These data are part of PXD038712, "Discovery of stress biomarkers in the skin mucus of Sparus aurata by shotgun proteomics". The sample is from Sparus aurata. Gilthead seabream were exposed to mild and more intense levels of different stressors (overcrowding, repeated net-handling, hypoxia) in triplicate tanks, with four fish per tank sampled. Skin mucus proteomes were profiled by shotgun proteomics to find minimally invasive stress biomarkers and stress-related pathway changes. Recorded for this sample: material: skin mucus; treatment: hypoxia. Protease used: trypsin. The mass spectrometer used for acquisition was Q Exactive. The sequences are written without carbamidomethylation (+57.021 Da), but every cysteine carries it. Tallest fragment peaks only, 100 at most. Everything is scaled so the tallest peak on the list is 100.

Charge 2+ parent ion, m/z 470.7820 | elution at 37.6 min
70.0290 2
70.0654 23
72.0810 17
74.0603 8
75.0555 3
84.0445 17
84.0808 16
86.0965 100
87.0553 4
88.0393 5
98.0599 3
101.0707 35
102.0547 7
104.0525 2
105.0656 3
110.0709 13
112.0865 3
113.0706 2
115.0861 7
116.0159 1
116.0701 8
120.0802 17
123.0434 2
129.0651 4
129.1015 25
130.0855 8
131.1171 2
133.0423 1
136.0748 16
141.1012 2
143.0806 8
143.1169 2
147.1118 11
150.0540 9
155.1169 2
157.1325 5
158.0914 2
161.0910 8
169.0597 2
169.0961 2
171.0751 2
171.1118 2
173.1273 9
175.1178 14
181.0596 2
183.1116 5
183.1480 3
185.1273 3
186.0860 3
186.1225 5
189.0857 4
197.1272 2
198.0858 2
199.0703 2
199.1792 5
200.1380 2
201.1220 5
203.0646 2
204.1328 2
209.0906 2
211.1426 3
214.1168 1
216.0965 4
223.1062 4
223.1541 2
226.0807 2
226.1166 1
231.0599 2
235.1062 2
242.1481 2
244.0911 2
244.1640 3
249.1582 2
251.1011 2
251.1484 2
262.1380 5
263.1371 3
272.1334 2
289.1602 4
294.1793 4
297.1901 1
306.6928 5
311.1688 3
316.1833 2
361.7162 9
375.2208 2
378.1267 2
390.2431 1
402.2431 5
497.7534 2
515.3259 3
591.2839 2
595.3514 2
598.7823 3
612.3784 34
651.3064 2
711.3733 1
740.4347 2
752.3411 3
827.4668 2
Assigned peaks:
70.0654	P immonium
84.0445	Q-NH3 immonium
86.0965	L/I immonium
87.0553	N immonium
101.0707	Q immonium
112.0865	R-NH3 immonium
158.0914	y1-NH3
173.1273	a2
175.1178	y1
183.1116	b2-H2O
201.1220	b2
272.1334	y2-NH3
289.1602	y2
306.6928	y5^2
311.1688	b3-H2O
402.2431	y3
515.3259	y4
595.3514	y5-NH3
612.3784	y5
740.4347	y6
827.4668	y7
What it could be:
  LSQPLINR (0.99)
Elemental formula: C41H73N13O12
Monoisotopic mass: 939.5502 Da
Intensity explained: 45%
Backbone bonds with an ion: 7 of 7